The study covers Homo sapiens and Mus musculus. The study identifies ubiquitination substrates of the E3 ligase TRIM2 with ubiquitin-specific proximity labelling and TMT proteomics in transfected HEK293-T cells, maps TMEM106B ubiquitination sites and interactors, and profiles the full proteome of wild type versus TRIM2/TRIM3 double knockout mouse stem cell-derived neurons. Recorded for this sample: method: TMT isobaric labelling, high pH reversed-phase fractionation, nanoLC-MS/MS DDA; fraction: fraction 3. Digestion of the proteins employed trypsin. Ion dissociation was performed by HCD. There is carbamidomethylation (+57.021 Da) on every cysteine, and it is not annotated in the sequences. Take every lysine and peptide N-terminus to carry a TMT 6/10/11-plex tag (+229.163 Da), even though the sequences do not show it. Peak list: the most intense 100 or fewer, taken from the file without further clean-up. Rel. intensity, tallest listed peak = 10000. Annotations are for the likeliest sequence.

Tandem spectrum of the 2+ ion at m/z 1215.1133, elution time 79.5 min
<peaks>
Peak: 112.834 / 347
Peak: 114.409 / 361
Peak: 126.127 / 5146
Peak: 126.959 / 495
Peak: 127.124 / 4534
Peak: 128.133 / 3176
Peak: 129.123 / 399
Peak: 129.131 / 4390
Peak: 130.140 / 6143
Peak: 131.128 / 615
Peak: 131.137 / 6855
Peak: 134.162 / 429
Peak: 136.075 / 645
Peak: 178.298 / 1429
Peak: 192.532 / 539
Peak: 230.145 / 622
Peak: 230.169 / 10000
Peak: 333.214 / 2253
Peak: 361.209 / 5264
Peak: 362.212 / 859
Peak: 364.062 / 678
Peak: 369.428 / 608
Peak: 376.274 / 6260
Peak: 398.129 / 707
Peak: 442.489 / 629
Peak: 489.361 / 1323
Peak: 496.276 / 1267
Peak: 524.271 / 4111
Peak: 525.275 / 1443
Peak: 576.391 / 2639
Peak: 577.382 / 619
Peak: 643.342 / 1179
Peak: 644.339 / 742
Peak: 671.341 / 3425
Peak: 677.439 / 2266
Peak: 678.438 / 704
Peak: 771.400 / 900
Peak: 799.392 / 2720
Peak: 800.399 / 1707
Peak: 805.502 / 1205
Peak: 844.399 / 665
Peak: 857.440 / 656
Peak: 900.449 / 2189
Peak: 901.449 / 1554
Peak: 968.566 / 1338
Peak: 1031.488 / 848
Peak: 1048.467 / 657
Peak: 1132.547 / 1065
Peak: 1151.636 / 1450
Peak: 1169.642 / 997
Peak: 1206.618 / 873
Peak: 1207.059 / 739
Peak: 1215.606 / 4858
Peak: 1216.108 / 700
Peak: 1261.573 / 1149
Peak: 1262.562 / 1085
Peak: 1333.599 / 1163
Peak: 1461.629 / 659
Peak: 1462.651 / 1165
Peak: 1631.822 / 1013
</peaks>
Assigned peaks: {"376.274": "y1 +K", "489.361": "y2 +I", "576.391": "y3 +S", "677.439": "y4 +T", "805.502": "y5 +Q", "968.566": "y6 +Y", "361.209": "b1 +M", "524.271": "b2 +Y", "671.341": "b3 +F", "799.392": "b4 +Q", "900.449": "b5 +T", "1031.488": "b6 +M", "1132.547": "b7 +T", "1261.573": "b8 +E", "1461.629": "b10 +AE", "1151.636": "y8-NH3", "333.214": "a1", "496.276": "a2", "643.342": "a3", "771.400": "a4", "1206.618": "prec-NH3++", "136.075": "Imm-Y", "230.169": "whole tag", "126.127": "reporter ion", "127.124": "reporter ion", "128.133": "reporter ion", "129.131": "reporter ion", "130.140": "reporter ion", "131.137": "reporter ion", "362.212": "b1 13C", "525.275": "b2 13C", "644.339": "a3 13C", "678.438": "y4 13C", "800.399": "b4 13C", "901.449": "b5 13C"}
Putative peptide: MYFQTMTEAEYQTSIK (prob. 0.99)
Chemical formula: C103[13C]8H171N21[15N]2O33S2
Theoretical neutral mass: 2428.2060 Da
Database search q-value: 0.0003
Taxon: Mus musculus
Measured neutral mass: 2428.212 Da
Order taken from the database: A9-E10